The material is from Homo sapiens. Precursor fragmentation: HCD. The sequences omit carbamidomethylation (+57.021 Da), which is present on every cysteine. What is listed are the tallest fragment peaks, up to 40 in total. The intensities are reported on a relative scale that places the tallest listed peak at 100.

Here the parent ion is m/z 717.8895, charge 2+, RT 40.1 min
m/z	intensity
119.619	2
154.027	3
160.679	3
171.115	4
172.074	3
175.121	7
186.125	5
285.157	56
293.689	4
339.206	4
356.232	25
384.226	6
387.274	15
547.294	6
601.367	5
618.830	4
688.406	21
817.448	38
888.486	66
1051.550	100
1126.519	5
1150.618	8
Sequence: LGNVYAESVDVLR [99%]
PTMs: none
Formula: C63H103N17O21
Mass error: +9.1 ppm
Backbone bonds with an ion: 9 of 12
Observed mass: 1433.764 Da
Marked peaks:
b2+	171.115
int(GN)	172.074
y1+	175.121
b3+	285.157
a4+	356.232
b4+	384.226
y3+	387.274
b5+	547.294
y5+	601.367
y6+	688.406
y7+	817.448
y8+	888.486
y9+	1051.550
y10+	1150.618